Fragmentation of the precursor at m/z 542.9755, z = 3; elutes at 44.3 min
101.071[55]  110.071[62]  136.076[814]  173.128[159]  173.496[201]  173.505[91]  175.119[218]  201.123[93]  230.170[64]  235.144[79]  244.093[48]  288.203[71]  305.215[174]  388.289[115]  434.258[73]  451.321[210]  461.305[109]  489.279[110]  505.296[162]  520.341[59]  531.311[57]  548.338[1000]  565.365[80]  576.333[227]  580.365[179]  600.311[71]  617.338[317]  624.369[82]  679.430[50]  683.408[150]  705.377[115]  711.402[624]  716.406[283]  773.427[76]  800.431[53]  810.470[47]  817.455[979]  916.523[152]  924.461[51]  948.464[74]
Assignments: 175.119 is y1+ +R, 489.279 is y4+ +NTV, 617.338 is y5+ +Q, 716.406 is y6+ +V, 817.455 is y7+ +T, 916.523 is y8+ +V, 548.338 is b2+ +DK[TMTpro], 711.402 is b3+ +Y, 810.470 is b4+ +V, 600.311 is y5-NH3+, 800.431 is y7-NH3+, 531.311 is b2-NH3+, 520.341 is a2+, 683.408 is a3+, 173.128 is int(VT-CO), 201.123 is int(VT), 101.071 is Imm-Q, 136.076 is Imm-Y, 305.215 is tag ion
Shortlist:
* DK[TMTpro]YVTVQNTVR (very strong)
PTMs: a TMTpro tag on K2
Calculated mass: 1625.9062 Da
Intensity explained: 71%
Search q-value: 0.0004
Neutral mass: 1625.905 Da

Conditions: The biological source of the sample is Mus musculus. Protease for the digest: trypsin. Spectra were acquired by HCD fragmentation; the instrument was Orbitrap Fusion.